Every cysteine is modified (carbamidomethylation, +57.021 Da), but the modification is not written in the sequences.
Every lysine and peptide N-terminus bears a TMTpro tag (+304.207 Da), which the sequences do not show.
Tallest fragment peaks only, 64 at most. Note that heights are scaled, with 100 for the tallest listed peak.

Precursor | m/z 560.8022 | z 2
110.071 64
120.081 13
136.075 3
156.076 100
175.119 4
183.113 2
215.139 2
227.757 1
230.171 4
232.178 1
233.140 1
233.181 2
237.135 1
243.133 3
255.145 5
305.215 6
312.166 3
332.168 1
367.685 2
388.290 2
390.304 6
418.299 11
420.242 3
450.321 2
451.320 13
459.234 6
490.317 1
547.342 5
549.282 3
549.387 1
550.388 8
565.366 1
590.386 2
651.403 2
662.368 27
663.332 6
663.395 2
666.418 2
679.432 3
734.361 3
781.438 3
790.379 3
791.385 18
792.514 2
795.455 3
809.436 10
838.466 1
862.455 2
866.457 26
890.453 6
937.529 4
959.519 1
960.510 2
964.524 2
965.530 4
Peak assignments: [(156.076, "y1 +H"), (255.145, "y2 +V"), (312.166, "y3 +G"), (459.234, "y4 +F"), (418.299, "b1 +I"), (547.342, "b2 +E"), (662.368, "b3 +D"), (809.436, "b4 +F"), (866.457, "b5 +G"), (965.530, "b6 +V"), (237.135, "y2-H2O"), (390.304, "a1"), (781.438, "a4"), (838.466, "a5"), (937.529, "a6"), (110.071, "Imm-H"), (120.081, "Imm-F"), (305.215, "tag ion")]
Top hit: IEDFGVH
Probability: 98%
Next best: none found
Molecular formula: C45[13C]7H78N10[15N]2O15 | Precursor error: +1.2 ppm | Explained intensity: 72% | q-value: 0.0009 | Protein: COP9 signalosome complex subunit 5 (COPS5, Q92905) | Location: 211-217 | Order not fixed by the main ion series: none

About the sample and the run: Organism: Homo sapiens. Recorded for this sample: material: cells. The enzyme used for digestion was trypsin. The peptide ions were fragmented by HCD.